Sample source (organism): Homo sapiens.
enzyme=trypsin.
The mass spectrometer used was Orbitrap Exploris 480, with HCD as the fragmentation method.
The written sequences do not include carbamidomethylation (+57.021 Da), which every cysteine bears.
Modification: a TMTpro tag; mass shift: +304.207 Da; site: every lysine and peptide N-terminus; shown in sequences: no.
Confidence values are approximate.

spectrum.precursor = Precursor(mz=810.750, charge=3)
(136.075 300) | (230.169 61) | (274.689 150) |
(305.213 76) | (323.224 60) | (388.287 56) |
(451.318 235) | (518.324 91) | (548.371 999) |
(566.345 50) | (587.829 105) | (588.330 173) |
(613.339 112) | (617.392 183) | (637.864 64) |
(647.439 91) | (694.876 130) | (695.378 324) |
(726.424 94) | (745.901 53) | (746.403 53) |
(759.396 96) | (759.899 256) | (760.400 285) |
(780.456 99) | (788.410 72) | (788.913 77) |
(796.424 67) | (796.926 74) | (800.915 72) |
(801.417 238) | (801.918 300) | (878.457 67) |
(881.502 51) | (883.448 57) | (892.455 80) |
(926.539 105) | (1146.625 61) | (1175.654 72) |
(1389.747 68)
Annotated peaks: 136.075 is immonium Y, 617.392 is b(3)+, 613.339 is y(6)+, 926.539 is y(9)+, 780.456 is b(4)+, 726.424 is y(7)+, 518.324 is b(2)+, 305.213 is cleaved tag, 1146.625 is y(11)+, 881.502 is b(5)+
Best hit: NVVYTCNEGYSLIGNPVAR
Conf.: highly likely, 90%
Other candidates: none found
Modifications: only the fixed ones | Formula: C100[13C]7H169N27[15N]2O33S | Calculated mass: 2429.2334 Da | Source protein: Complement component C7 (C7, P10643) | Protein positions: 594-612 | Measured neutral mass: 2429.228 Da